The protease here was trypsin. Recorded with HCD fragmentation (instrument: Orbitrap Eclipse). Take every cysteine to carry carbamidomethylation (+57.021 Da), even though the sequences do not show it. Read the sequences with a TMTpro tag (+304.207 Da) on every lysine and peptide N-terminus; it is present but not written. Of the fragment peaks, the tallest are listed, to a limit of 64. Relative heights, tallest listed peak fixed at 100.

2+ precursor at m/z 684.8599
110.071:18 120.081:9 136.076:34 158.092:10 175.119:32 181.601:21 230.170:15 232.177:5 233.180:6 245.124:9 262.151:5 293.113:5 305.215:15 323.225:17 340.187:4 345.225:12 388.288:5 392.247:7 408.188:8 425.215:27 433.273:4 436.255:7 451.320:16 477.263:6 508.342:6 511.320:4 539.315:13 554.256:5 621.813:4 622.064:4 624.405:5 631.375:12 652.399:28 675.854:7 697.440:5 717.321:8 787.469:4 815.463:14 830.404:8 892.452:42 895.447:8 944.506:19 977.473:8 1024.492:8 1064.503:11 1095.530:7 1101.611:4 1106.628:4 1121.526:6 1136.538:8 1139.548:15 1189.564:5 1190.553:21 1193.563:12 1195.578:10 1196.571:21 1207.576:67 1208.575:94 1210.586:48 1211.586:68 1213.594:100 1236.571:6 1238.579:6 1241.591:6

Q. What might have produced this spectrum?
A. SFLYEYSR (confidence 99%)

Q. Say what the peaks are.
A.
y1 +R 175.12
y2 +S 262.15
y3 +Y 425.22
y4 +E 554.26
y5 +Y 717.32
y6 +L 830.40
y7 +F 977.47
b1 +S 392.25
b2 +F 539.32
b3 +L 652.40
b4 +Y 815.46
b5 +E 944.51
y1-17 158.09
y2-17 245.12
y3-17 408.19
a2 511.32
a3 624.41
a4 787.47
precursor-18(2+) 675.85
imm. F 120.08
imm. Y 136.08
intact tag 305.22

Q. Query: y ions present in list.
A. y1, y2, y3, y4, y5, y6 and y7.

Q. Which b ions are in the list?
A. b1, b2, b3, b4 and b5.